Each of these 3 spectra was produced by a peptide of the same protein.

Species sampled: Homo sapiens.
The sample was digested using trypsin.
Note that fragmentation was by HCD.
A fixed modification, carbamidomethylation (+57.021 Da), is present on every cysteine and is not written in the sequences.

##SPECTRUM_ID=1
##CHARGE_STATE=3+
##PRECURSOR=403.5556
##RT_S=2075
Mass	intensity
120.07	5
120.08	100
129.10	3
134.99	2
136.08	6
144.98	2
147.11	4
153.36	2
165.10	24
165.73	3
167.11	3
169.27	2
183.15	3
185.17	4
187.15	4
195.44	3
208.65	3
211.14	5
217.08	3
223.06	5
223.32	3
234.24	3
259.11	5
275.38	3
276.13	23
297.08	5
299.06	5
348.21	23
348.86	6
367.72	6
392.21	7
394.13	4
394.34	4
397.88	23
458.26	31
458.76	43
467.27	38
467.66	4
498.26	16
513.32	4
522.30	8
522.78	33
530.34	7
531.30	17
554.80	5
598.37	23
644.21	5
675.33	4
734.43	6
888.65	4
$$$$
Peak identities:
m/z 147.11: y(1)
m/z 208.65: y(3)^2
m/z 530.34: y(4)
m/z 734.43: y(6)
m/z 367.72: y(6)^2
m/z 467.27: y(8)^2
m/z 531.30: y(9)^2
m/z 276.13: b(2)
m/z 129.10: y(1)-H2O
m/z 513.32: y(4)-NH3
m/z 458.76: y(8)-NH3^2
m/z 522.78: y(9)-NH3^2
m/z 259.11: b(2)-NH3
m/z 397.88: p-NH3^3
m/z 120.08: Imm-F
Candidate: FQQAGFNLRK
Match probability: 99%

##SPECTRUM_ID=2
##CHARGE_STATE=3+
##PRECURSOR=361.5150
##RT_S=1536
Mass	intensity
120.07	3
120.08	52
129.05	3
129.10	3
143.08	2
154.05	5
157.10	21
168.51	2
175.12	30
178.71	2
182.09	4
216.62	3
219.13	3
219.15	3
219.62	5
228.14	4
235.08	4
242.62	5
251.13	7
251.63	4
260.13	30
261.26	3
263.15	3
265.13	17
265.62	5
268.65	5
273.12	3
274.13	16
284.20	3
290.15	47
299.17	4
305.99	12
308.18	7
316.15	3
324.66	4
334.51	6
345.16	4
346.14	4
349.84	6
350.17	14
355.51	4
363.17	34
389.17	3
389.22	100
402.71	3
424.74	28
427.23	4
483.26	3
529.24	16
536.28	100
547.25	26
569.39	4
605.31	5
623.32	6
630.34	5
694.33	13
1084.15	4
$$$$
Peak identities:
m/z 175.12: y(1)
m/z 290.15: y(2)
m/z 389.22: y(3)
m/z 536.28: y(4)
m/z 268.65: y(4)^2
m/z 623.32: y(5)
m/z 363.17: b(3)
m/z 182.09: b(3)^2
m/z 547.25: b(5)
m/z 274.13: b(5)^2
m/z 694.33: b(6)
m/z 273.12: y(2)-NH3
m/z 260.13: y(4)-NH3^2
m/z 605.31: y(5)-H2O
m/z 299.17: b(3)-CH4SO
m/z 345.16: b(3)-H2O
m/z 346.14: b(3)-NH3
m/z 483.26: b(5)-CH4SO
m/z 529.24: b(5)-H2O
m/z 265.13: b(5)-H2O^2
m/z 265.62: b(5)-NH3^2
m/z 355.51: p-H2O^3
m/z 235.08: internal SM[Oxidation]
m/z 120.08: Imm-F
Candidate: KSM[Oxidation]PSFVDR
Match probability: 99%

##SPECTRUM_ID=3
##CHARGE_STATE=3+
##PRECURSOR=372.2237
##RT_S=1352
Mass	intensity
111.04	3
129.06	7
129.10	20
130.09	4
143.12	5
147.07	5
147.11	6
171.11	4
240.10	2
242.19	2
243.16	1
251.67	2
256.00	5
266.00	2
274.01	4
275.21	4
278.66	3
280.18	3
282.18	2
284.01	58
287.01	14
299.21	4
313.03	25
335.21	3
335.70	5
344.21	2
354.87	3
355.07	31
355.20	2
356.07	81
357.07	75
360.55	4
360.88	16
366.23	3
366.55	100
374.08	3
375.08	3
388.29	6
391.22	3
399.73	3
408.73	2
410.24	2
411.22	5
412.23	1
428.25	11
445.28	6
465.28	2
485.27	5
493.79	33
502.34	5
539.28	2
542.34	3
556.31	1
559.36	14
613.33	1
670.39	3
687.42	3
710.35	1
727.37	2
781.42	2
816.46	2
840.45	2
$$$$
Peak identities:
m/z 147.11: y(1)
m/z 275.21: y(2)
m/z 388.29: y(3)
m/z 502.34: y(4)
m/z 251.67: y(4)^2
m/z 559.36: y(5)
m/z 280.18: y(5)^2
m/z 687.42: y(6)
m/z 344.21: y(6)^2
m/z 816.46: y(7)
m/z 408.73: y(7)^2
m/z 465.28: y(8)^2
m/z 493.79: y(9)^2
m/z 299.21: b(3)
m/z 428.25: b(4)
m/z 556.31: b(5)
m/z 278.66: b(5)^2
m/z 613.33: b(6)
m/z 727.37: b(7)
m/z 129.10: y(1)-H2O
m/z 130.09: y(1)-NH3
m/z 243.16: y(4)-NH3^2
m/z 542.34: y(5)-NH3
m/z 670.39: y(6)-NH3
m/z 335.70: y(6)-NH3^2
m/z 399.73: y(7)-H2O^2
m/z 485.27: y(9)-NH3^2
m/z 282.18: b(3)-NH3
m/z 410.24: b(4)-H2O
m/z 411.22: b(4)-NH3
m/z 539.28: b(5)-NH3
m/z 710.35: b(7)-NH3
m/z 366.55: p-NH3^3
Candidate: KGLEQGNLKK
Match probability: 99%

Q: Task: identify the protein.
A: Ubiquitin carboxyl-terminal hydrolase 16 (USP16, Q9Y5T5).

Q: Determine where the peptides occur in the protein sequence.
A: KGLEQGNLKK (29-38), KSMPSFVDR (349-357), FQQAGFNLRK (700-709).

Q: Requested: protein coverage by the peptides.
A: Coverage by residue: 29 of 823 (4%).